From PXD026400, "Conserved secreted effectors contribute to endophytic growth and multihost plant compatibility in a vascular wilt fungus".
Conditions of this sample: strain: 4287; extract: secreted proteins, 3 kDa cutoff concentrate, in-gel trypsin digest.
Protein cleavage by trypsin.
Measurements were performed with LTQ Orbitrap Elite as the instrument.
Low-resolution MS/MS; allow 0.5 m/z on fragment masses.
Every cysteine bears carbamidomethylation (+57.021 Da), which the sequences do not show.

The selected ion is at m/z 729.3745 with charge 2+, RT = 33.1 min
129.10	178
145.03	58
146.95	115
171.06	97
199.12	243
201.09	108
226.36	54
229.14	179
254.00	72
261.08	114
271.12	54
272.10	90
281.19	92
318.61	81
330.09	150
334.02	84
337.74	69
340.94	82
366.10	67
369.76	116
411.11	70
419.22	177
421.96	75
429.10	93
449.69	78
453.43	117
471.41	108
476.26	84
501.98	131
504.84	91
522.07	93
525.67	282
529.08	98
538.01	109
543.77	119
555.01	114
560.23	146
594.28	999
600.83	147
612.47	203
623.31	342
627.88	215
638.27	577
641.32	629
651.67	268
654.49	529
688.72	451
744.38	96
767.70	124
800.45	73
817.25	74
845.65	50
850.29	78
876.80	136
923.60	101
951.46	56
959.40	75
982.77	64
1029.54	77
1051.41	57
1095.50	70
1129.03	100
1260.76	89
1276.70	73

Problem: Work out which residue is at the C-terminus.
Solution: Lysine, K.

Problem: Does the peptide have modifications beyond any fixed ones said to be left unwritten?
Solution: None to report.

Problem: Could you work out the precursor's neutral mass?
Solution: A neutral mass of 1456.734 Da follows from (m/z − 1.00728) × 2.

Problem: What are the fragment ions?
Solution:
  641.32 b6-NH3
  199.12 b2
  129.10 y1-H2O
  419.22 y4
  330.09 b3
  146.95 y1
  261.08 y2
  171.06 a2
  429.10 b4
  1029.54 y10
  800.45 y8
  411.11 b4-H2O

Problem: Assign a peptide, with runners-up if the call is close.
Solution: TPMVTQNGPIGTNK
How sure: secure
Alternative assignments: none found

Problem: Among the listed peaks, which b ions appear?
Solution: b2, b3 and b4.

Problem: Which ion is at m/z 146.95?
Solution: m/z: 146.95 | Ion: y1 | Description: the last residue (K), charge 1+

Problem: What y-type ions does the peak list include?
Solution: y1, y2, y4, y8 and y10.